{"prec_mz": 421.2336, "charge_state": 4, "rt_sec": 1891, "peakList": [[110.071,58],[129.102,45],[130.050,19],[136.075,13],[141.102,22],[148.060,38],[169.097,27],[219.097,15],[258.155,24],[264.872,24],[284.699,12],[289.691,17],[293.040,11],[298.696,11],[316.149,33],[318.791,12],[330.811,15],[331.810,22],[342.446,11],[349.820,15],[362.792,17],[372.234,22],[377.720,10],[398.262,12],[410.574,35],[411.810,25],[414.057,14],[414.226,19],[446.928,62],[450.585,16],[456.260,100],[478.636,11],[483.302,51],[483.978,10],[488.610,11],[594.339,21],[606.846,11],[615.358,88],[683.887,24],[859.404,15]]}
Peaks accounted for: y1 +E 148.060 | y2 +A 219.097 | y3 +P 316.149 | y7 859.404 | b2 +RT 258.155 | b4 +PK 483.302 | b5++ +I 298.696 | b10++ 615.358 | b10+++ 410.574 | b11++ +H 683.887 | b11+++ 456.260 | b12+++ +P 488.610 | y1-H2O 130.050 | b5-H2O++ 289.691 | b10-NH3++ 606.846 | internal PA-CO 141.102 | internal PA 169.097 | H immonium 110.071 | Y immonium 136.075
Candidate peptides:
#1 RTPKIQVYSRHPAE, probability 0.99
PTMs: none | Monoisotopic mass: 1680.9060 Da | Intensity explained: 60% | Cleavages seen: 8 of 13 | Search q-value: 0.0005 | Protein: Beta-2-microglobulin (B2M, P61769) | Position in protein: 23-36 | Organism: Homo sapiens | Neutral mass: 1680.905 Da | Order taken from the database: R1-T2, P3-K4, Q6-V7, Y8-R10

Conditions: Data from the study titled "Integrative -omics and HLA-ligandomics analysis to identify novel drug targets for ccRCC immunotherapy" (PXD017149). The sample is from Homo sapiens. Experimental condition: material: tumor tissue; clinical group: clear cell renal cell carcinoma; extract: HLA class II peptides (Tü39 and L243 immunoprecipitation). Enzyme: none (no digestion step). Instrument used: LTQ Orbitrap. Fragmentation used: HCD.